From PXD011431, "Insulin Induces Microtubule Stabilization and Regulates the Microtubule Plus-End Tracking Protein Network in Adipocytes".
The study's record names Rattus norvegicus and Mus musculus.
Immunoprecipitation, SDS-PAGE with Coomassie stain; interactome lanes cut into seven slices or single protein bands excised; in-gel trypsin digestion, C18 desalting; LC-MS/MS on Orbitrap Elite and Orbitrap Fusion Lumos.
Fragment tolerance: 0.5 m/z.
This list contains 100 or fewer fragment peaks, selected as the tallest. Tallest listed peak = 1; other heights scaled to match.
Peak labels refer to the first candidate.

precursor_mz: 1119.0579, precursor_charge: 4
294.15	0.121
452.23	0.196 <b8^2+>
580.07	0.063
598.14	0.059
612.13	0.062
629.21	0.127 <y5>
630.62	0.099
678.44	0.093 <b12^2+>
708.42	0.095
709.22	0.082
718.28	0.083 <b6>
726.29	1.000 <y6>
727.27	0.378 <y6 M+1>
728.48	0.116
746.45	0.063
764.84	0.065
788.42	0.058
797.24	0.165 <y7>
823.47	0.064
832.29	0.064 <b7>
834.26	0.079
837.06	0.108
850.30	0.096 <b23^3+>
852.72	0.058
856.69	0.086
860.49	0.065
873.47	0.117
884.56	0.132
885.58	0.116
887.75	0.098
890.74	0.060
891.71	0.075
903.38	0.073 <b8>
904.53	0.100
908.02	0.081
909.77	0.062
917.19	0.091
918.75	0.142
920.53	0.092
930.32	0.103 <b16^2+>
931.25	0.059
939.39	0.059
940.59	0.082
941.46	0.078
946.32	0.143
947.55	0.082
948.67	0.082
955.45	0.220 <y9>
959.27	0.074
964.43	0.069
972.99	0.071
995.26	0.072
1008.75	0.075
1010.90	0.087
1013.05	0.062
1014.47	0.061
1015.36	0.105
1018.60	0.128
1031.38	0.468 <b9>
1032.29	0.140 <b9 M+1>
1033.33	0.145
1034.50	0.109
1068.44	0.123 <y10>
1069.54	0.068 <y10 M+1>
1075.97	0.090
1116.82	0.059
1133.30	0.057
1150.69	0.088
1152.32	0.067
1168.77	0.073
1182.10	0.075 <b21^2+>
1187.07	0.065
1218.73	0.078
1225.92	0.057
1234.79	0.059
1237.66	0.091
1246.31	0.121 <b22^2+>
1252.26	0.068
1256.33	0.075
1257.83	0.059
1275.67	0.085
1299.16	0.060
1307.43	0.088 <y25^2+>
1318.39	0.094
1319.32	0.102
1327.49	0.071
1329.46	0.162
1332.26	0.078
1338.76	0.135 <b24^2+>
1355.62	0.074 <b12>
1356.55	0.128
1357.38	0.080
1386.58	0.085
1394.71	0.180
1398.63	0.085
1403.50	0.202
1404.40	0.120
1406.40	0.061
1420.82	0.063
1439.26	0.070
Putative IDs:
1. NPQQHLNAQPQVTM(ox)QQPAVHVQGQEPLTASMLASAPPQEQK, 75%
2. NPQQHLNAQPQVTMQQPAVHVQGQEPLTASM(ox)LASAPPQEQK, 25%
Same sequence; the site is what is uncertain.
Precursor neutral mass: 4472.202 Da